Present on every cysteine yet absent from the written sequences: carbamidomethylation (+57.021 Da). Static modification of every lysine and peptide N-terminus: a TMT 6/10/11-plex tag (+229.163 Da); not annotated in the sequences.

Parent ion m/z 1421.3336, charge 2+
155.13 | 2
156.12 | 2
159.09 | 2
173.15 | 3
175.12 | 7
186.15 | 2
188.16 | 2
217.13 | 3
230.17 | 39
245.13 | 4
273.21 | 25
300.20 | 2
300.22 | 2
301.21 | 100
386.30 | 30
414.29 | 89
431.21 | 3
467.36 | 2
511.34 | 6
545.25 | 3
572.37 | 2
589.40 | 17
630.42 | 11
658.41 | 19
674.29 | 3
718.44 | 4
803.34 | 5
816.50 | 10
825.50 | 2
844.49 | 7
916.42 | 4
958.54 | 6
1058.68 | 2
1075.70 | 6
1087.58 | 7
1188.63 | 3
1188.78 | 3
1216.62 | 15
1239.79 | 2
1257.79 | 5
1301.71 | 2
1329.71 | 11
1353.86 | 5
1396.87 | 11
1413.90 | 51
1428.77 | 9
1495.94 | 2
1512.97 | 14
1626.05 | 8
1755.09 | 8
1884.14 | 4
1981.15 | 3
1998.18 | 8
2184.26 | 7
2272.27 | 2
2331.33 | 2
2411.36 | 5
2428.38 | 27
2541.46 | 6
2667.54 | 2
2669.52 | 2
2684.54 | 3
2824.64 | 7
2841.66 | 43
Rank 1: ALPFWNEEIVPQIKEGKR, confident
Chemical formula: C124[13C]12H216N29[15N]3O33
Monoisotopic mass: 2840.6521 Da
Intensity explained: 93%
Cleavages seen: 15 of 17
Observed mass: 2840.653 Da
Residues whose order the peaks leave open: P11-Q12, G16-K17
Marked peaks: [(159.09, "immonium W"), (175.12, "y1"), (217.13, "int. PF-28"), (230.17, "whole tag"), (245.13, "int. PF"), (273.21, "a1"), (301.21, "b1"), (386.30, "a2"), (414.29, "b2"), (431.21, "int. PFW"), (511.34, "b3"), (545.25, "int. PFWN"), (572.37, "y3-17"), (589.40, "y3"), (630.42, "a4"), (658.41, "b4"), (674.29, "int. PFWNE"), (718.44, "y4"), (803.34, "int. PFWNEE"), (816.50, "a5"), (825.50, "int. PQIKE"), (844.49, "b5"), (958.54, "b6"), (1058.68, "y5-17"), (1075.70, "y5"), (1087.58, "b7"), (1188.63, "a8"), (1188.78, "y6"), (1216.62, "b8"), (1301.71, "a9"), (1329.71, "b9"), (1396.87, "y8-17"), (1413.90, "y8"), (1428.77, "b10"), (1495.94, "y9-17"), (1512.97, "y9"), (1626.05, "y10"), (1755.09, "y11"), (1884.14, "y12"), (1981.15, "y13-17"), (1998.18, "y13"), (2184.26, "y14"), (2331.33, "y15"), (2411.36, "y16-17"), (2428.38, "y16"), (2541.46, "y17"), (2667.54, "b17"), (2841.66, "precursor")]

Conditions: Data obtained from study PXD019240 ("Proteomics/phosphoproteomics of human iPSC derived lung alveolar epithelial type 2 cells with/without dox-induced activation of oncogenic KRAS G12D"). The sample was obtained from Homo sapiens. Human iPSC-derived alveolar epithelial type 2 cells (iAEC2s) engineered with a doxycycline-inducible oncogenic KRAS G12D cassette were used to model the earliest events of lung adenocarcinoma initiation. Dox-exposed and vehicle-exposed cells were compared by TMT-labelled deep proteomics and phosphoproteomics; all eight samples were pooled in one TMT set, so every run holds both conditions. Experimental condition: strain: iPSC line with NKX2-1 GFP and SFTPC tdTomato reporters; material: iPSC-derived alveolar epithelial type 2 cells; genotype: doxycycline-inducible KRAS G12D in AAVS1; extract: whole proteome; tmt mix: doxycycline vs vehicle. Cleavage enzyme: trypsin. The instrument used was Q Exactive HF-X. Fragment m/z values are singly charged equivalents where a charge could be assigned, and as recorded otherwise.